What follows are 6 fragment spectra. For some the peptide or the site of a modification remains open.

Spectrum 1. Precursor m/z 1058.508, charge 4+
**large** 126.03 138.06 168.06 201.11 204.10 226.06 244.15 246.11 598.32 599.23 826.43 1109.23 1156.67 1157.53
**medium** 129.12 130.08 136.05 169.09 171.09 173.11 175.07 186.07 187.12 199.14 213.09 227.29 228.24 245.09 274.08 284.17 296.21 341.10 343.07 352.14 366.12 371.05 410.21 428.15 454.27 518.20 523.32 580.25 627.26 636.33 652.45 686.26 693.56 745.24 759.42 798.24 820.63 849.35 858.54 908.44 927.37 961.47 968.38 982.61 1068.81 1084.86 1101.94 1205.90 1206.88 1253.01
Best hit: not identified

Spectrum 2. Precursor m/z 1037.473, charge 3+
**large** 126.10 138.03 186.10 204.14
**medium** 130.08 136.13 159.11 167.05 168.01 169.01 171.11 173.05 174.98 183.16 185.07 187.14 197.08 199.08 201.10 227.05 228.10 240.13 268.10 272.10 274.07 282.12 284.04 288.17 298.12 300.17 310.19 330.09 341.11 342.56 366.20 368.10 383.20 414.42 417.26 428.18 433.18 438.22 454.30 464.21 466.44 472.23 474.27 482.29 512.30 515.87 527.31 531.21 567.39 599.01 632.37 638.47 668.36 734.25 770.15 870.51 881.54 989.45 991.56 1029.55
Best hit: none found

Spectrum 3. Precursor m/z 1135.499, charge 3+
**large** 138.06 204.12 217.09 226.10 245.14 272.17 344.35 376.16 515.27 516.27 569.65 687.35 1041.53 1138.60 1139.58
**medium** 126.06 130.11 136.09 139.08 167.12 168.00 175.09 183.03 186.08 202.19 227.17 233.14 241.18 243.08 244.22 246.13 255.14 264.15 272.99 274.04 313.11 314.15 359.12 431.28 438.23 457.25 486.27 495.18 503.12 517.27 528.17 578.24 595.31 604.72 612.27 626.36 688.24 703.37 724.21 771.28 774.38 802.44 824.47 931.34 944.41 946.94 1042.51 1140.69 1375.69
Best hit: no peptide assigned

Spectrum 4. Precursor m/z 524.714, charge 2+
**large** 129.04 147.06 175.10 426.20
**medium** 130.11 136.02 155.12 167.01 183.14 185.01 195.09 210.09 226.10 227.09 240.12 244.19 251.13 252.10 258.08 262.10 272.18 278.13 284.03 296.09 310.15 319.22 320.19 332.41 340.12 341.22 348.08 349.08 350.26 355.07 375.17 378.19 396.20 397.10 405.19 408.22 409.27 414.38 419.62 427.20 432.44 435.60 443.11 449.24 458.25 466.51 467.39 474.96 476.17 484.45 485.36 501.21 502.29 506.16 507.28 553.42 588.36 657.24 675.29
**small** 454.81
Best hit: SSTSSS[Phospho]LGDK (prob. 70%); alternatively SSTSS[Phospho]SLGDK (prob. 10%); alternatively SSTS[Phospho]SSLGDK (prob. 10%)
The doubt is over which residue is modified.
Peak assignments for the leading candidate: y1-H2O 129.04, y1 or a2 147.06, b2 175.10, b3-H2O 258.08, y2 262.10, y3 319.22, y5-H3PO4 501.21, y6-H3PO4 588.36, y7-H3PO4 675.29

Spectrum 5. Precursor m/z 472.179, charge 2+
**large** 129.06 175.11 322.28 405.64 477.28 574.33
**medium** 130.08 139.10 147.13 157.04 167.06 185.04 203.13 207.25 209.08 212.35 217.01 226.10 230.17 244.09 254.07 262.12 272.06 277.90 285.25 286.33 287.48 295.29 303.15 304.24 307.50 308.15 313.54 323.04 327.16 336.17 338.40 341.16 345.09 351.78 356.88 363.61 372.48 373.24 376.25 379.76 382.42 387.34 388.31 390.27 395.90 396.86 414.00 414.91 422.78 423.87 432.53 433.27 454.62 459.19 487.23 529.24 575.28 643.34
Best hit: SDS[Phospho]PSSQR (prob. 98%)
Peak assignments: y1 or a2 175.11, b2-H2O 185.04, b2 203.13, b3-H3PO4 272.06, y2-H2O 285.25, y2 303.15, y6-H3PO4++ 322.28, y3 390.27, y4 477.28, y5 574.33, y5 isotope 575.28, y6-H3PO4 643.34

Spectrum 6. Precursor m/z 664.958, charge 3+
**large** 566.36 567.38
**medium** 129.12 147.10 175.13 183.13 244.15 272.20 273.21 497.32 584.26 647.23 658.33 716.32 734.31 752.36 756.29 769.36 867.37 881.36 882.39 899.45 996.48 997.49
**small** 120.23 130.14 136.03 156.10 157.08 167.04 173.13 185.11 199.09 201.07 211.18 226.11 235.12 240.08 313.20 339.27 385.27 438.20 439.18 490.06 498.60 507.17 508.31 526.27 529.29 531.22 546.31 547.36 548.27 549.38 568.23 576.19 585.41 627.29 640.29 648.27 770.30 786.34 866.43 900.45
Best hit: EPHTEASFPLQESES[Phospho]PK (prob. 95%)
Peak assignments: immonium F 120.23, y1-H2O 129.12, y1 147.10, a2 199.09, y2-H2O 226.11, y2 244.15, y3-H3PO4 313.20, y5-H3PO4 529.29, b10-H2O++ 546.31, a5 566.36, b5-H2O 576.19, y5 627.29, b6-H2O 647.23, b6-H2O isotope 648.27, y6-H3PO4 658.33, b7-H2O 734.31, b7 752.36, y6 756.29, y7-H3PO4 786.34, y7-NH3 867.37, b8 899.45, b8 isotope 900.45, b9 996.48

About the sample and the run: Organism(s): Mus musculus. The instrument in this experiment was Orbitrap Fusion Lumos. Fragment tolerance: 0.5 m/z.